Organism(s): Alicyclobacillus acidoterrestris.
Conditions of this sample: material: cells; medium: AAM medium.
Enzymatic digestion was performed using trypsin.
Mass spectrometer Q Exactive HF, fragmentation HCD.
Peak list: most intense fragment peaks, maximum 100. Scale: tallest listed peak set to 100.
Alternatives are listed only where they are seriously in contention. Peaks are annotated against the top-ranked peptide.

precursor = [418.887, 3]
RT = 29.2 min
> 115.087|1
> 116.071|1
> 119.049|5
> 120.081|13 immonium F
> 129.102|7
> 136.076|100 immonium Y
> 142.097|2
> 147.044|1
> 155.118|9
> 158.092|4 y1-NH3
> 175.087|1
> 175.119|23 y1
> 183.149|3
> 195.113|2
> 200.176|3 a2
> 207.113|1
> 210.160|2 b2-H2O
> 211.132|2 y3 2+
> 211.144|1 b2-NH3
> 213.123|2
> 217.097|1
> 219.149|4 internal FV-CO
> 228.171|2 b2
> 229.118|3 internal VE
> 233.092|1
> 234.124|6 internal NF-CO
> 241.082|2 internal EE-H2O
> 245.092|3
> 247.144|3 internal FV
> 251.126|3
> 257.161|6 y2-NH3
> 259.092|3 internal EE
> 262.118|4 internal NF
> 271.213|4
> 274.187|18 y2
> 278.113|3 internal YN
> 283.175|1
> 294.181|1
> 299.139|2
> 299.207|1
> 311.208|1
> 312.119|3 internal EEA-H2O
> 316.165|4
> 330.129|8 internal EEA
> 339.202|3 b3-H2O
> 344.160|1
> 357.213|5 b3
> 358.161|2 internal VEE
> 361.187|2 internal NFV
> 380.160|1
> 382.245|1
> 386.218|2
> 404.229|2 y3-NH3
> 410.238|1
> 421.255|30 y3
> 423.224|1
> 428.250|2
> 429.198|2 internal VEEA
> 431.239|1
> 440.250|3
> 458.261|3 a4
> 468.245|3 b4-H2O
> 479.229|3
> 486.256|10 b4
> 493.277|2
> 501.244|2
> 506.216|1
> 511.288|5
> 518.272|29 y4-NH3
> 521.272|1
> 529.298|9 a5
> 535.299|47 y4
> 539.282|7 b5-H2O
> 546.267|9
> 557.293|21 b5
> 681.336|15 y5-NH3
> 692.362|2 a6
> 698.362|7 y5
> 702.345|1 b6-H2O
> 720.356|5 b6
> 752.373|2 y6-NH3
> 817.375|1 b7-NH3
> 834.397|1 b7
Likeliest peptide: KVEEAYNFVR [99%]
Mods: none
Intensity explained: 81%
Cleavages seen: 8 of 9
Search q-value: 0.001
Species: Alicyclobacillus acidoterrestris
Precursor neutral mass: 1253.639 Da
Stretches of unproven order: K1-V2